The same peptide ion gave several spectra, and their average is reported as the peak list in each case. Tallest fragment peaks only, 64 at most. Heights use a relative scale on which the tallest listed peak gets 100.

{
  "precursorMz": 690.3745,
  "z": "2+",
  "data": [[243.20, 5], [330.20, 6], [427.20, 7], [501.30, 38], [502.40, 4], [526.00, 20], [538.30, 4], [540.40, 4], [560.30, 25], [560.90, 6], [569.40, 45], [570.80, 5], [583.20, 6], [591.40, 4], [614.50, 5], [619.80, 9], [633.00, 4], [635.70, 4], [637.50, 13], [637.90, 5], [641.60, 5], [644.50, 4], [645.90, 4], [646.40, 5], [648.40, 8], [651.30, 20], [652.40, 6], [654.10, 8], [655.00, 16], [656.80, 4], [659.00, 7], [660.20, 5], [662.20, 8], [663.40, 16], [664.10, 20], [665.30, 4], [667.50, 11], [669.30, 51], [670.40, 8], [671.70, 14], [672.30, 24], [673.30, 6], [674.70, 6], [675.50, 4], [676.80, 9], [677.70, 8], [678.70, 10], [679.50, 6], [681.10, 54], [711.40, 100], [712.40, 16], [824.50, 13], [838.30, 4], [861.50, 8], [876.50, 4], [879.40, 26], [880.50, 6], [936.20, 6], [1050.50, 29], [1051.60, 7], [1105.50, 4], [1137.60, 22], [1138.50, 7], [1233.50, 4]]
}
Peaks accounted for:
501.30 → y4
711.40 → y6
824.50 → y7
1050.50 → y9
526.00 → y9(2+)
1137.60 → y10
569.40 → y10(2+)
243.20 → b2
330.20 → b3
427.20 → b4
669.30 → b6
879.40 → b8
1105.50 → b10
1233.50 → b11
560.30 → y10-18(2+)
538.30 → b5-18
651.30 → b6-18
861.50 → b8-18
681.10 → prec-18(2+)
502.40 → y4 13C
652.40 → b6-18 13C
670.40 → b6 13C
712.40 → y6 13C
880.50 → b8 13C
1051.60 → y9 13C
1138.50 → y10 13C
Rank 1: LESPEIPLPEQK [secure, 99%]
Modifications: none
Molecular formula: C62H102N14O21
Backbone bonds with an ion: 8 of 11
Source protein: Probable anthranilate synthase component 1 (trp3, O94582)
Residues: 187-198
Residues whose order the peaks leave open: L1-E2, P7-L8, P9-E10

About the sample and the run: Species: Schizosaccharomyces pombe. Ions fragmented via CID. The fragment scans are low resolution (about ±0.5 m/z).